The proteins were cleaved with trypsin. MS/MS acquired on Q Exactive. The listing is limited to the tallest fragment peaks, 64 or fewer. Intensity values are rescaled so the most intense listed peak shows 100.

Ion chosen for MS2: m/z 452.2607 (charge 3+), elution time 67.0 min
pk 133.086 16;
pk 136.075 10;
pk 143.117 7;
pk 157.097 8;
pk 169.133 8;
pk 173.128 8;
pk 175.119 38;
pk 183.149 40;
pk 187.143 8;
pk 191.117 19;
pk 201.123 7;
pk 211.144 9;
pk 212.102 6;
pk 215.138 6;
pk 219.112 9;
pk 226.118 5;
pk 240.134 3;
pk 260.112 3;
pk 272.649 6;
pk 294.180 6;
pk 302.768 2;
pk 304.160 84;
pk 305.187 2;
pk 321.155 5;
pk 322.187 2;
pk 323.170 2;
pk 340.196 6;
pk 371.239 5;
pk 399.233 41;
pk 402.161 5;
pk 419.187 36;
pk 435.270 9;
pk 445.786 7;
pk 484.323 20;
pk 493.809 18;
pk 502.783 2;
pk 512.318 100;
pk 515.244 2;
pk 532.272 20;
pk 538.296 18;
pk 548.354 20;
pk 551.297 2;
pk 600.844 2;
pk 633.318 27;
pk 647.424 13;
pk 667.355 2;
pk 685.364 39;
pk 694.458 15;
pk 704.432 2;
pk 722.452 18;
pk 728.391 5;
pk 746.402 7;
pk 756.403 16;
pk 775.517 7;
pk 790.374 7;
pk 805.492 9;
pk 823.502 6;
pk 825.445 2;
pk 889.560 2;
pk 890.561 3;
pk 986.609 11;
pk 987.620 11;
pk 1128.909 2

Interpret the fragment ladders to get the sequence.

The precursor appears at m/z 452.2607 with charge 3+; its neutral mass is 1353.760 Da.

With water plus a proton (19.018) as the starting point, the y ladder from the C-terminus reads:
y1 175.119: +156.101 = R
y2 304.160: +129.041 = E
y3 419.187: +115.027 = D
y4 532.272: +113.085 = L/I
y5 633.318: +101.046 = T
y6 746.402: +113.084 = L/I
The last y ion falls 608.37 short of MH+, which corresponds to unidentified residues

The b ions, taken from the N-terminus, build up from a proton (1.007):
b? 399.233: +398.226 = unidentified residues
b? 512.318: +113.085 = L/I
b? 722.452: +210.134 = possibly L/I + P
b? 823.502: +101.050 = T

Given the precursor mass, the b ion at 512.318 and the y ion at 746.402 break bonds that are 97.05 apart: P

What the steps support is <gap 398.226>LPLTLDER; they leave the rest open. I and L are not distinguished.

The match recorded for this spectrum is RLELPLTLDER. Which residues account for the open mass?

398.226: RLE, 398.228 by calculation
The whole peptide comes to 1353.762 Da, against 1353.760 measured.

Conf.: 99%
What each peak is: y1 175.12 | internal LP-CO 183.15 | internal LT-CO 187.14 | b3-H2O 2+ 191.12 | internal LP 211.14 | internal LT 215.14 | y2 304.16 | b5 2+ 305.19 | a3 371.24 | b3 399.23 | y3-NH3 402.16 | y3 419.19 | a4 484.32 | b4 512.32 | y4-NH3 515.24 | y4 532.27 | y5 633.32 | a6 694.46 | b6 722.45 | y6-H2O 728.39 | y6 746.40 | b7-H2O 805.49 | b7 823.50 | y7-H2O 825.45